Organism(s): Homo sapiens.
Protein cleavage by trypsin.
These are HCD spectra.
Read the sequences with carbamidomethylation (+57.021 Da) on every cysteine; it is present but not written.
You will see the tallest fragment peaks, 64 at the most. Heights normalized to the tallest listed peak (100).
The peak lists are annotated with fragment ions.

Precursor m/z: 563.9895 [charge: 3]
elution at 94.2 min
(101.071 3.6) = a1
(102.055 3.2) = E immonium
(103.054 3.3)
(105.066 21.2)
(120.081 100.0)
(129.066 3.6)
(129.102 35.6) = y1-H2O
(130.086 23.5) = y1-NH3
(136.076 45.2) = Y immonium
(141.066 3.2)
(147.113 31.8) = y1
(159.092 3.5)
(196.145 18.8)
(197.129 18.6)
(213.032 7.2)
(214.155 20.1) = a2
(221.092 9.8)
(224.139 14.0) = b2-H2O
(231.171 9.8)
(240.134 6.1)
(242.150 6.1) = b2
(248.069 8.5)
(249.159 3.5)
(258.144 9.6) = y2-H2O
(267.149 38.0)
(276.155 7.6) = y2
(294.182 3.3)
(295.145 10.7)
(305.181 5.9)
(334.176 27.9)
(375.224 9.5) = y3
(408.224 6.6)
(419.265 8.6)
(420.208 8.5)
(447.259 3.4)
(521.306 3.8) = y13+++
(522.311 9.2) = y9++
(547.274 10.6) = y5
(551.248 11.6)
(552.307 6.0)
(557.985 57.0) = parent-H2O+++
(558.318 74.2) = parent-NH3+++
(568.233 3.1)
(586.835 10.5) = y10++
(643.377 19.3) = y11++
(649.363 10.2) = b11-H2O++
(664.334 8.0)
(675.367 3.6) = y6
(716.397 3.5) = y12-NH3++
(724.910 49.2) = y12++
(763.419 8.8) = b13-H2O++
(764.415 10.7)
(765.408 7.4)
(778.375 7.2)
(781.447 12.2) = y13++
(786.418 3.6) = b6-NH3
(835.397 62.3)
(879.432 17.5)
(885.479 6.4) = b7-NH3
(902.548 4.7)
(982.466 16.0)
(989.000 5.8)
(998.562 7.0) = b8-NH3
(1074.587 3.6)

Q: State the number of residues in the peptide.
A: It has 14 residues.

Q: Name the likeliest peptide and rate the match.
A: QLYLERVLKGDVEK (confidence 99%)